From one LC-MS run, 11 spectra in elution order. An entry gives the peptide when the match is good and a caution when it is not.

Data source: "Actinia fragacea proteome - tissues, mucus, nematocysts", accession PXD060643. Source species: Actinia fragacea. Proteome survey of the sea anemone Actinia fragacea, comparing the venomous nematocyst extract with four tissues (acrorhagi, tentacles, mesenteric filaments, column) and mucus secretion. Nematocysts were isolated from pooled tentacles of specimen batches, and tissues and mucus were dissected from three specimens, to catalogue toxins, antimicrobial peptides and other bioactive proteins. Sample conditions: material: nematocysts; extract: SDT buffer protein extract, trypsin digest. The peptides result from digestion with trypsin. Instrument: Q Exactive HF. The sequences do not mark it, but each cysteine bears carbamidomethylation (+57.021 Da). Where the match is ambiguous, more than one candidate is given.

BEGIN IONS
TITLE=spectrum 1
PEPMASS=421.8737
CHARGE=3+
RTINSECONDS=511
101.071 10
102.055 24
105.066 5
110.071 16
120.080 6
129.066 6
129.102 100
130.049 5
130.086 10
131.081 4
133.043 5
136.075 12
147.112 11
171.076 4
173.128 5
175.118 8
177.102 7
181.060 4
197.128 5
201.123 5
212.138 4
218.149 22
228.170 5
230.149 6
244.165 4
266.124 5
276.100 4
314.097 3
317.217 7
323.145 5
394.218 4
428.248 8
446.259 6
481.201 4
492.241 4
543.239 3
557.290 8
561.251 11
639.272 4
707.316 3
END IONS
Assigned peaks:
immonium Q: 101.071
immonium E: 102.055
y2-NH3: 201.123
b2-H2O: 212.138
y2: 218.149
b2: 230.149
y3: 317.217
y4-H2O: 428.248
y4: 446.259
b5-H2O: 543.239
y5-NH3: 557.290
b5: 561.251
Plausible peptides:
  TKESDEQEVKA (95%)
Elemental formula: C51H86N14O23
Monoisotopic mass: 1262.5990 Da
Residues the ladder does not order: T1-K2, E3-D5, E6-Q7, K10-A11

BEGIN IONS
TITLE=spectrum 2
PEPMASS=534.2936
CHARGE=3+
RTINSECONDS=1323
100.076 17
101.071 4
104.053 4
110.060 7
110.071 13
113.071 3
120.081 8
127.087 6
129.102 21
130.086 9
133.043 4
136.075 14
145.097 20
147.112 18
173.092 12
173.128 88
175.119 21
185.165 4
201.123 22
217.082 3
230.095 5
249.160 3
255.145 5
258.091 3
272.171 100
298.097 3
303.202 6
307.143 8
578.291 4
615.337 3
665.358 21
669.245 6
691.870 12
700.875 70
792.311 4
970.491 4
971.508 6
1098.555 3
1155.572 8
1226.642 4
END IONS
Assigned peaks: -
Plausible peptides: not identified

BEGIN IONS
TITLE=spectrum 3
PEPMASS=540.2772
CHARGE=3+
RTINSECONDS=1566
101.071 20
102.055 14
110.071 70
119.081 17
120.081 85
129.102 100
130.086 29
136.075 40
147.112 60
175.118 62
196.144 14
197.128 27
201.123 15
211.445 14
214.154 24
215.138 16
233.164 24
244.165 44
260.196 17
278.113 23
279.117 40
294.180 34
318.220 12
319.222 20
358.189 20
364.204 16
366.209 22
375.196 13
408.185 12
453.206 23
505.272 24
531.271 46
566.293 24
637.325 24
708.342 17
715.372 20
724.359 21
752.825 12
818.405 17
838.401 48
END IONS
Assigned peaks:
immonium Q: 101.071
immonium H: 110.071
immonium F: 120.081
immonium Y: 136.075
y1: 175.118
a2: 233.164
y6: 708.342
Plausible peptides:
  FLTAHGQGVGQYGQR (40%)
  anything else (60%)

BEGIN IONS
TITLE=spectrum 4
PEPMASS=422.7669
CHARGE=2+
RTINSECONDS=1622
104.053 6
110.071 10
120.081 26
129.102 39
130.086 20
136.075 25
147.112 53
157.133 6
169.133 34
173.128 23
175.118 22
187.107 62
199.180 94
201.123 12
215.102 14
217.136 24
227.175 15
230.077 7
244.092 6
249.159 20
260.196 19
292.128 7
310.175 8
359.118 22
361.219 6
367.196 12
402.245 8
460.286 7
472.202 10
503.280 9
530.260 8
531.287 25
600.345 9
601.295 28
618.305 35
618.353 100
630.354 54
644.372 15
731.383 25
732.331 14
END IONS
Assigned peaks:
y1: 175.118
a2: 199.180
b2: 227.175
y3: 361.219
y4: 460.286
y6-H2O: 600.345
y6: 618.353
Plausible peptides:
  LIGTVVSR (70%)
  anything else (30%)

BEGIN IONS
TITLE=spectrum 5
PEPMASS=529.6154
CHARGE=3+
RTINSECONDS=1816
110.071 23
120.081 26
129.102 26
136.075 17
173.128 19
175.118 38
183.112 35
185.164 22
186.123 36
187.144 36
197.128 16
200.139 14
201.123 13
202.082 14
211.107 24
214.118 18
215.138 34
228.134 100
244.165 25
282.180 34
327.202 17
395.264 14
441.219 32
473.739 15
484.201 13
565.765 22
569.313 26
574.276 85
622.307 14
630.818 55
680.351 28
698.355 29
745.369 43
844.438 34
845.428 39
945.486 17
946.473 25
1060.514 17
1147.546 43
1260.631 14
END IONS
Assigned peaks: -
Plausible peptides: not identified

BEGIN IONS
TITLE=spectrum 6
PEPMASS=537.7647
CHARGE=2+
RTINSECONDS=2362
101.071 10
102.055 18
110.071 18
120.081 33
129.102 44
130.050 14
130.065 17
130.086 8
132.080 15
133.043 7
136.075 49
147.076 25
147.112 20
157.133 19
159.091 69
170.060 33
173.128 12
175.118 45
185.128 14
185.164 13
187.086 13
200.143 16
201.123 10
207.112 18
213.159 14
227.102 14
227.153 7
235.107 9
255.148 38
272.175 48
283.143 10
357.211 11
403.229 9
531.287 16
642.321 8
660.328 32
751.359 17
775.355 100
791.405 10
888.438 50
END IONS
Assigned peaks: -
Plausible peptides: no peptide assigned

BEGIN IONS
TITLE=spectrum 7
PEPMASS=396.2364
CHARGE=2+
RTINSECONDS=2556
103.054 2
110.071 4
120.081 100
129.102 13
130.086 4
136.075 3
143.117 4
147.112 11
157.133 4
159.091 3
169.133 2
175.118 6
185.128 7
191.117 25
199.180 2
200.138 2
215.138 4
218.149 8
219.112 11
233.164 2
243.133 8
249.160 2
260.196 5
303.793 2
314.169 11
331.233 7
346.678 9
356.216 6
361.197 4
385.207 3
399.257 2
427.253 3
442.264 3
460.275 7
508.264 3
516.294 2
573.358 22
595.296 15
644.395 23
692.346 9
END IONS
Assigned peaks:
immonium F: 120.081
y1-H2O: 129.102
y1-NH3: 130.086
y1: 147.112
internal-AL-CO: 157.133
internal-AL: 185.128
a2: 191.117
internal-EI-CO: 215.138
b2: 219.112
internal-EI: 243.133
y2: 260.196
internal-LAE: 314.169
internal-ALAE: 385.207
internal-LAEI: 427.253
y4-H2O: 442.264
y4: 460.275
y5: 573.358
y6: 644.395
Plausible peptides:
  FALAEIK (55%)
  FAALEIK (30%)
  anything else (15%)
Another sequence also explains some of the peaks.

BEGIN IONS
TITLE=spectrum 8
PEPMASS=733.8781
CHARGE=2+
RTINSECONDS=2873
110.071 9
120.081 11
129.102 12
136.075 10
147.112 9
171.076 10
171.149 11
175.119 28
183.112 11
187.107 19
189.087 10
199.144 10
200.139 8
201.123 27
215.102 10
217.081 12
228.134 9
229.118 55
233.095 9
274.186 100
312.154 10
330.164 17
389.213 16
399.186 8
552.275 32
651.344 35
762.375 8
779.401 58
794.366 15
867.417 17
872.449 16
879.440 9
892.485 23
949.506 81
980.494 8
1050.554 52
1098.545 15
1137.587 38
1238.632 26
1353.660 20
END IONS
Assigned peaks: -
Plausible peptides: none found

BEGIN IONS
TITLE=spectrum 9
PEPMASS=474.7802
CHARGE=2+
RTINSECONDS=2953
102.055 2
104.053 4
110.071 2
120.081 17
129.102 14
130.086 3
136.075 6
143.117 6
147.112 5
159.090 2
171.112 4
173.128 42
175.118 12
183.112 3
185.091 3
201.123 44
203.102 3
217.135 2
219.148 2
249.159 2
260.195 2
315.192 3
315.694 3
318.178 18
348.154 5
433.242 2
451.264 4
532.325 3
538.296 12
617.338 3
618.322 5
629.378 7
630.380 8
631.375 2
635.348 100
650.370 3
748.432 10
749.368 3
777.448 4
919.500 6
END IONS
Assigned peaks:
immonium Y: 136.075
a2: 173.128
y1: 175.118
b2-H2O: 183.112
internal-PS: 185.091
b2: 201.123
y5++: 318.178
internal-PSY: 348.154
y3: 451.264
y4: 538.296
y5-H2O: 617.338
y5-NH3: 618.322
y5: 635.348
y6: 748.432
Plausible peptides:
  SLIPSYIR (90%)
Elemental formula: C44H73N11O12
Monoisotopic mass: 947.5440 Da
Residues the ladder does not order: S1-L2, Y6-I7

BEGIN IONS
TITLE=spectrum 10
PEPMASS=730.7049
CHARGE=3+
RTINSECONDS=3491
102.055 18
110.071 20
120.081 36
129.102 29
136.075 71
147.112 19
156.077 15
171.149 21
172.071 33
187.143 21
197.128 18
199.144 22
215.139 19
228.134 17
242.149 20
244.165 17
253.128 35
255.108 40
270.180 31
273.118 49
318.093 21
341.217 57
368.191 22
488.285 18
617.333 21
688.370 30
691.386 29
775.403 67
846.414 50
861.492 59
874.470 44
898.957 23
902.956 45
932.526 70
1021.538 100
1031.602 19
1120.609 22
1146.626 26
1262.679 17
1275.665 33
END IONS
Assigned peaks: -
Plausible peptides: no confident match

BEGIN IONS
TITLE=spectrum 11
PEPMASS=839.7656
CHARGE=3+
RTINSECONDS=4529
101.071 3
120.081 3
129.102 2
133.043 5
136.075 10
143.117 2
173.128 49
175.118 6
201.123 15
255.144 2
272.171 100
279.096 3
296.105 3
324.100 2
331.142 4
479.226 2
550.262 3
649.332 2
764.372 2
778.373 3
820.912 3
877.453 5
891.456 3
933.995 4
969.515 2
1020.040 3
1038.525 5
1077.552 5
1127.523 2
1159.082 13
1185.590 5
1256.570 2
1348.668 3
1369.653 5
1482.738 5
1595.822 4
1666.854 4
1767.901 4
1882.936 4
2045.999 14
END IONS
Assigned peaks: -
Plausible peptides: no peptide assigned